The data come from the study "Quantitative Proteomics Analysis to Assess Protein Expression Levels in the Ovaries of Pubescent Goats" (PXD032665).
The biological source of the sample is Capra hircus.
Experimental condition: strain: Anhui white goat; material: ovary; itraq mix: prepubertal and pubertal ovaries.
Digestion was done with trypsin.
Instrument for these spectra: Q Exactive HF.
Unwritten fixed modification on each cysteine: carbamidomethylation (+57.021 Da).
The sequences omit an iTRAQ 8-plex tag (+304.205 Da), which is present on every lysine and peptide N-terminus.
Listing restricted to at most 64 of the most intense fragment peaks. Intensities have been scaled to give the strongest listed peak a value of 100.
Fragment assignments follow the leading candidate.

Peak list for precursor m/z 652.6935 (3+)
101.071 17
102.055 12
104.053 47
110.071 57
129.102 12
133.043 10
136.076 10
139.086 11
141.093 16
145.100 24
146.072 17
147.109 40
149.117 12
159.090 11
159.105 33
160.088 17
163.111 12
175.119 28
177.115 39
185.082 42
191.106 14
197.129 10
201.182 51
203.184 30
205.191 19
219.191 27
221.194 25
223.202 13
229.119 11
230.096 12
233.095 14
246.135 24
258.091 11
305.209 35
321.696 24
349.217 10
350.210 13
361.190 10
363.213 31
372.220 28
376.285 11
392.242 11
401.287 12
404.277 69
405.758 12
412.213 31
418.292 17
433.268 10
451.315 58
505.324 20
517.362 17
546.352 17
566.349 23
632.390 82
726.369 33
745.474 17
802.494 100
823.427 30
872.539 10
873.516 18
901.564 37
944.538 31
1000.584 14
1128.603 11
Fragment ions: 451.315 is y1 +K | 566.349 is y2 +D | 726.369 is y3 +C | 823.427 is y4 +P | 412.213 is y4 2+ | 404.277 is b1 +V | 517.362 is b2 +I | 632.390 is b3 +D | 745.474 is b4 +L | 802.494 is b5 +G | 901.564 is b6 +V | 376.285 is a1 | 104.053 is imm(M) | 133.043 is imm(C(cam)) | 305.209 is tag ion
First choice: VIDLGVMTPCDK
Match probability: 99%
Also possible: nothing close
Modified residues: only the fixed ones
Molecular formula: C71[13C]14H146N20[15N]2O25S2
Theoretical neutral mass: 1955.0681 Da
Error: -4.8 ppm
Bonds covered: 10 of 11
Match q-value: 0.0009
Measured neutral mass: 1955.059 Da
Stretches of unproven order: M7-T8